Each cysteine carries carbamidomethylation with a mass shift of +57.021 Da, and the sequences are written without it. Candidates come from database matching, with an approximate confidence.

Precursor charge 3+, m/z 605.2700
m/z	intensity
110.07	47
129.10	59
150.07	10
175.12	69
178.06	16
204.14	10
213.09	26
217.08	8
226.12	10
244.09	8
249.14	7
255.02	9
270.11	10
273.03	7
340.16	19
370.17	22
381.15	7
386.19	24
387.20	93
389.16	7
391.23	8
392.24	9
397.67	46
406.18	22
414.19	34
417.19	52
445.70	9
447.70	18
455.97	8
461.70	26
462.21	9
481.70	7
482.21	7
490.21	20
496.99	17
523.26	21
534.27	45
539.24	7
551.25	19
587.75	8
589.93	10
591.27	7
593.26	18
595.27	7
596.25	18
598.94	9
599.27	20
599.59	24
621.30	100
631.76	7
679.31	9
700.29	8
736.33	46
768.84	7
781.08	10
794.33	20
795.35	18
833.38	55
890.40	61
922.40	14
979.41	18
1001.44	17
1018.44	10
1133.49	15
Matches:
* (+42.01)-HVHHQDQGPDSFPDR - fairly high, 90%
Elemental formula: C77H108N26O26 | Precursor mass error: -2.6 ppm | Bonds covered: 8 of 14 | From protein: Cyclic nucleotide-gated channel alpha-3 (CNGA3, Q16281) | Location: 87-101
Annotated peaks: y5 at 621.30; y3 at 387.20; y1 at 175.12; y8 at 890.40; y7 at 833.38; y7(2+) at 417.19; H immonium at 110.07; y6 at 736.33; y4 at 534.27; int(PD) at 213.09; parent-NH3(3+) at 599.59; y3-NH3 at 370.17; parent-H2O(3+) at 599.27; y9-NH3 at 1001.44; y10 at 1133.49; int(GPD) at 270.11; y8(2+) at 445.70; int(QD) at 244.09; b8-H2O(2+) at 482.21

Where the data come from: Organism of origin: Homo sapiens. Protein digestion was performed with trypsin. Spectra were acquired by HCD fragmentation.